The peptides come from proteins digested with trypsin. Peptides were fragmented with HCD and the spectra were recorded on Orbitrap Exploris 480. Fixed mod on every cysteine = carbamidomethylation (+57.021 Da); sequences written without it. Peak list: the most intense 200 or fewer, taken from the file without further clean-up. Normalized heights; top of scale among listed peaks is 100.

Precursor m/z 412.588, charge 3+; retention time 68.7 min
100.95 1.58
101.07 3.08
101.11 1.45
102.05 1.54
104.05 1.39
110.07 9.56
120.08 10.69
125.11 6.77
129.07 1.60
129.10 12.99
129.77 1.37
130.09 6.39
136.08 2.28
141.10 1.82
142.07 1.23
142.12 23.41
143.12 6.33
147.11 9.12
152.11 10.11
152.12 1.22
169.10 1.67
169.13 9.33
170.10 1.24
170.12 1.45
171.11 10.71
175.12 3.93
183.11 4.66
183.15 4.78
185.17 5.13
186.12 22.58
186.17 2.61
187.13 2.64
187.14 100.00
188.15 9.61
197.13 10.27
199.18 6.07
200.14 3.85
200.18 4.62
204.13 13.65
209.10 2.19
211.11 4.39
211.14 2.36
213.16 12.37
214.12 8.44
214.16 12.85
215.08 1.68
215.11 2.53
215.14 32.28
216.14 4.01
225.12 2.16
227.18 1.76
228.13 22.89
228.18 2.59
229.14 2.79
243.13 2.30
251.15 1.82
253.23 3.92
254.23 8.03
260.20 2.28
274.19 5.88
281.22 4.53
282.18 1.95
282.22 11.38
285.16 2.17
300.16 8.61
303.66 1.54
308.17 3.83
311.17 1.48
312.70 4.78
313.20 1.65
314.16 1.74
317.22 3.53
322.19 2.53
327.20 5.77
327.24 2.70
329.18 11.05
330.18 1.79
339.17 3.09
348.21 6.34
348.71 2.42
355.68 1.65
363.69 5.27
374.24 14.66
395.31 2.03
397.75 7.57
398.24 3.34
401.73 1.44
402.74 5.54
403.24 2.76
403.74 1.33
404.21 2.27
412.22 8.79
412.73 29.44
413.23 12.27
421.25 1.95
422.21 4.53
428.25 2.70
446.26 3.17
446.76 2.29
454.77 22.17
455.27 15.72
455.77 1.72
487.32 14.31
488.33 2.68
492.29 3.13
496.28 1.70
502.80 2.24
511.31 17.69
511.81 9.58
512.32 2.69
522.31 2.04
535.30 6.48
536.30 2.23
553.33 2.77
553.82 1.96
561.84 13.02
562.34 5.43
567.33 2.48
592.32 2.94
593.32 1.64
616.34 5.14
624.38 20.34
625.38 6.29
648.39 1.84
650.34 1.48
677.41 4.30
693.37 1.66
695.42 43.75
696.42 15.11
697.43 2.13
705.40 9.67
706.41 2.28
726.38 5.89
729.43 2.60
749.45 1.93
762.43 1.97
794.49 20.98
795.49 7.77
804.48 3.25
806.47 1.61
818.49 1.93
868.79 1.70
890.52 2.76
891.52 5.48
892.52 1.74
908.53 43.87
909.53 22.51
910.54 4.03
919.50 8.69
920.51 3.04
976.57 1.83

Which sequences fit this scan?
#1 LTINVAHLGLGK (99%)

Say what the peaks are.
K immonium = 101.11 | H immonium = 110.07 | y(1)-H2O = 129.10 | y(1)-NH3 = 130.09 | int. VA-CO = 143.12 | y(1) = 147.11 | int. VA = 171.11 | y(2)-H2O = 186.12 | y(2)-H2O 13C = 187.13 | a(2) = 187.14 | a(2) 13C = 188.15 | b(2)-H2O = 197.13 | int. IN-CO = 200.14 | y(2) = 204.13 | int. AH = 209.10 | int. NV = 214.12 | b(2) = 215.14 | b(2) 13C = 216.14 | int. IN = 228.13 | int. IN 13C = 229.14 | int. HL = 251.15 | int. NVA = 285.16 | int. VAH = 308.17 | int. TIN-H2O = 311.17 | y(6)²⁺ = 312.70 | y(6)²⁺ 13C = 313.20 | y(3) = 317.22 | int. AHL = 322.19 | int. INV = 327.20 | int. TIN = 329.18 | int. TIN 13C = 330.18 | y(7)²⁺ = 348.21 | y(7)²⁺ 13C = 348.71 | y(4) = 374.24 | y(8)²⁺ = 397.75 | int. VAHL = 421.25 | int. NVAH = 422.21 | int. TINV = 428.25 | y(9)-NH3²⁺ = 446.26 | y(9)-NH3²⁺ 13C = 446.76 | y(9)²⁺ = 454.77 | y(9)²⁺ 13C = 455.27 | y(5) = 487.32 | y(5) 13C = 488.33 | y(10)-NH3²⁺ = 502.80 | y(10)²⁺ = 511.31 | y(10)²⁺ 13C = 511.81 | y(10)²⁺ 13C2 = 512.32 | y(11)-NH3²⁺ = 553.33 | y(11)-NH3²⁺ 13C = 553.82 | y(11)²⁺ = 561.84 | y(11)²⁺ 13C = 562.34 | y(6) = 624.38 | y(6) 13C = 625.38 | y(7) = 695.42 | y(7) 13C = 696.42 | y(7) 13C2 = 697.43 | y(8) = 794.49 | y(8) 13C = 795.49 | y(9) = 908.53 | y(9) 13C = 909.53 | y(9) 13C2 = 910.54

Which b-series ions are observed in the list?
b2.

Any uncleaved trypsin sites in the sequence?
No missed cleavages.